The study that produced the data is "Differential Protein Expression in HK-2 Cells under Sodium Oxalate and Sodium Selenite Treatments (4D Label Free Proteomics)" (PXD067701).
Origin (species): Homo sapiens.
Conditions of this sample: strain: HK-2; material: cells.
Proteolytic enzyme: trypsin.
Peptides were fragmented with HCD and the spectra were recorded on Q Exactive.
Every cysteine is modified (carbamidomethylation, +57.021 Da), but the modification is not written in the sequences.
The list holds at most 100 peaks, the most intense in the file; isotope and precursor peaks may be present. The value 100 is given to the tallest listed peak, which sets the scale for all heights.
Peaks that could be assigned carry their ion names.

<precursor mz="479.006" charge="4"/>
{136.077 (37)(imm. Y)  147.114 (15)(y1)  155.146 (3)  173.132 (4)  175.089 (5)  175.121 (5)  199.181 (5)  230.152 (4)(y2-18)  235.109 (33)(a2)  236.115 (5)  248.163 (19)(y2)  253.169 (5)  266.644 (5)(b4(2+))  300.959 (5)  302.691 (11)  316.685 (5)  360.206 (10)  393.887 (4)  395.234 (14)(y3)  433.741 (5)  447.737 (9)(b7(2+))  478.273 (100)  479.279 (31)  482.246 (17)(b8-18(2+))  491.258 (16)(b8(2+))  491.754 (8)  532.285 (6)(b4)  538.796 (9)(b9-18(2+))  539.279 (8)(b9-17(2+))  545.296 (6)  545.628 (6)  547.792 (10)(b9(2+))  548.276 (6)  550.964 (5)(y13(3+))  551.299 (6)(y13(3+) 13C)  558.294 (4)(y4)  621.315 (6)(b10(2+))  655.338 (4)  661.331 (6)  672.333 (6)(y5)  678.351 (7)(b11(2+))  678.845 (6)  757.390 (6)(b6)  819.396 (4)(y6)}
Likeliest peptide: DFLRPQHSLFNYFTK
How sure: 0.99
Chemical formula: C91H129N23O23; Calculated mass: 1911.9632 Da; Cleavages seen: 11 of 14; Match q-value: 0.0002; Protein: Splicing factor 3A subunit 1 (SF3A1, Q15459); Organism: Homo sapiens; Precursor neutral mass: 1911.995 Da; Peptide ends: one end was not made by the enzyme